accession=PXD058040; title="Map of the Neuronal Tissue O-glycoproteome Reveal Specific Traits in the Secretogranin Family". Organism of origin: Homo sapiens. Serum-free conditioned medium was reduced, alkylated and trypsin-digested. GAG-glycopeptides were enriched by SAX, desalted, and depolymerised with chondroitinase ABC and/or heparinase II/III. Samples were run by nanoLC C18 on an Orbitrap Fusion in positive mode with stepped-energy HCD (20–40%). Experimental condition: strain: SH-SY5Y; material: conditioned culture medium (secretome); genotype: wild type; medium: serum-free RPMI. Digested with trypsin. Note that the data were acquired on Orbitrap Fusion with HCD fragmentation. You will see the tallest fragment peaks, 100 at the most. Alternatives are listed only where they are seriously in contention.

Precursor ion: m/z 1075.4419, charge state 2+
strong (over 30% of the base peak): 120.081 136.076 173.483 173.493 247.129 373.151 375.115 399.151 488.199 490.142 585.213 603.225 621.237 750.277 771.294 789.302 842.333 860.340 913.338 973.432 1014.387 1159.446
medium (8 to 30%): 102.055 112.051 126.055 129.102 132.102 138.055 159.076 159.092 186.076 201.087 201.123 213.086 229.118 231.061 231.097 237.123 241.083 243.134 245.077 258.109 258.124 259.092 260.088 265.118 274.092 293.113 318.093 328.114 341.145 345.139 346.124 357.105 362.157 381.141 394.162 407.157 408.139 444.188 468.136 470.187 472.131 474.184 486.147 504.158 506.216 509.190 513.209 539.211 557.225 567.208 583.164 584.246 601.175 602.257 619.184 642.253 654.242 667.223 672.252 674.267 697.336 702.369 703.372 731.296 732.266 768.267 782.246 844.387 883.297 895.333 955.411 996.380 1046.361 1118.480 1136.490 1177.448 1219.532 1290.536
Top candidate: EESAADWALYTYEDGSDDL
Estimated confidence: 99%
Competing matches: none
Modifications: none
Chemical formula: C93H128N20O39
Precursor error: +2.1 ppm
Intensity explained: 62%
Source protein: Drebrin (DBN1, Q16643)
Residues: 23-41
Precursor neutral mass: 2148.869 Da
Peak assignments:
- y1 +L, 132.10
- y2 +D, 247.13
- y3 +D, 362.16
- y5 +GS, 506.22
- y6 +D, 621.24
- y7 +E, 750.28
- y8 +Y, 913.34
- y9 +T, 1014.39
- y10 +Y, 1177.45
- y11 +L, 1290.54
- b2 +EE, 259.09
- b3 +S, 346.12
- b5 +AA, 488.20
- b6 +D, 603.23
- b7 +W, 789.30
- b8 +A, 860.34
- b9 +L, 973.43
- b10 +Y, 1136.49
- y2-H2O, 229.12
- y7-H2O, 732.27
- y8-H2O, 895.33
- y9-H2O, 996.38
- y10-H2O, 1159.45
- b2-H2O, 241.08
- b3-H2O, 328.11
- b4-H2O, 399.15
- b5-H2O, 470.19
- b6-H2O, 585.21
- b7-H2O, 771.29
- b8-H2O, 842.33
- b9-H2O, 955.41
- b10-H2O, 1118.48
- b11-H2O, 1219.53
- a1, 102.06
- a2, 231.10
- internal SA, 159.08
- internal DD, 231.06
- internal YT-CO, 237.12
- internal ED, 245.08
- internal AAD, 258.11
- internal WA, 258.12
- internal DGS, 260.09
- internal YT, 265.12
- internal YE, 293.11
- internal SDD, 318.09
- internal SAAD, 345.14
- internal ADW, 373.15
- internal DGSD, 375.12
- internal TYE, 394.16
- internal YED, 408.14
- internal AADW, 444.19
- internal TYED, 509.19
- internal YTYE, 557.23
- immonium Y, 136.08
- immonium W, 159.09